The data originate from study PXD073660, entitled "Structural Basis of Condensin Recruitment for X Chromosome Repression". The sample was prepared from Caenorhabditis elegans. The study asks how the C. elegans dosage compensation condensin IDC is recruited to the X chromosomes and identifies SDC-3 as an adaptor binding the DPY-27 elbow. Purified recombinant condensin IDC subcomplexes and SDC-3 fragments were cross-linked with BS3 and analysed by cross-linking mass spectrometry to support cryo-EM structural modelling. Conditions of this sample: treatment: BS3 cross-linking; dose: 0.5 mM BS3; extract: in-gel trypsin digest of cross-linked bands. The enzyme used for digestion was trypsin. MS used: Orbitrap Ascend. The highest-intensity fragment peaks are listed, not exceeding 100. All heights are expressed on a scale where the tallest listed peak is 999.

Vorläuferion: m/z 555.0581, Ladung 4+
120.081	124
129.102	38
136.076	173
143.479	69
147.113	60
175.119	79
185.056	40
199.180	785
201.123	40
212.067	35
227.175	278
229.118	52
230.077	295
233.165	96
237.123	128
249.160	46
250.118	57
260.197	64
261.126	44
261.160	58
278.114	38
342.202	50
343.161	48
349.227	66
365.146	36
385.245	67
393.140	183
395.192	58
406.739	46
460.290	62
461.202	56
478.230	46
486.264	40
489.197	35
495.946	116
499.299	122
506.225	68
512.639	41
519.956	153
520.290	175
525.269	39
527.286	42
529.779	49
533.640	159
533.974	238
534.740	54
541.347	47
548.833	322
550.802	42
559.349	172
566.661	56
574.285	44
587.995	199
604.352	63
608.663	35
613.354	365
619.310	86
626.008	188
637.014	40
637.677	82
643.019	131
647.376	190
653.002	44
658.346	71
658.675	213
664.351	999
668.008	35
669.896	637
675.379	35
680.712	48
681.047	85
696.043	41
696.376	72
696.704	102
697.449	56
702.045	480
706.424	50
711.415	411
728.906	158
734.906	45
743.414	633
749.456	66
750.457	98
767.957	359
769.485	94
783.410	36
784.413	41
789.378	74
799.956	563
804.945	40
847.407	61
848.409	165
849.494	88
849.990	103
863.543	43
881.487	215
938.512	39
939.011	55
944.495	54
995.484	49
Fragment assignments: 664.35 -> y16+++; 199.18 -> a2+; 669.90 -> y11++; 743.41 -> y12++; 799.96 -> y13++; 702.05 -> y17+++; 711.42 -> y12-CH4SO++; 613.35 -> y10++; 767.96 -> y13-CH4SO++; 548.83 -> y9++; 230.08 -> internal-DN; 227.18 -> b2+; 533.97 -> y13+++ iso1; 881.49 -> y14++; 588.00 -> y14+++; 626.01 -> y15+++; 393.14 -> internal-DNY; 136.08 -> imm(Y); 533.64 -> y13+++; 499.30 -> y8++; 495.95 -> y12+++; 849.99 -> y14-CH4SO++ iso1; 849.49 -> y14-CH4SO++; 619.31 -> b5+; 175.12 -> y1+; 506.23 -> internal-LDNY; 349.23 -> y6++; 604.35 -> y10-H2O++; 250.12 -> internal-NY-CO; 697.45 -> y6+; 939.01 -> y15++ iso1; 229.12 -> internal-LD; 342.20 -> b3+; 343.16 -> internal-LDN; 541.35 -> y5+; 406.74 -> y7++; 734.91 -> y12-NH3++; 261.13 -> internal-LM[+15.9949]; 550.80 -> precursor-NH3++++; 201.12 -> internal-LD-CO; 938.51 -> y15++; 278.11 -> internal-NY
Hits:
1) ILDNYLM[+15.9949]LEVK[+57.0215]DRPVIGR	0.85
Modified residues: oxidation on M7 and carbamidomethylation on K11 | Molecular formula: C98H165N27O29S | Error: +2.1 ppm | Share of listed intensity explained: 68% | Bonds covered: 14 of 17 | Protein: Condensin complex subunit dpy-26 (dpy-26, G5EGE9) | Order taken from the database: P14-G17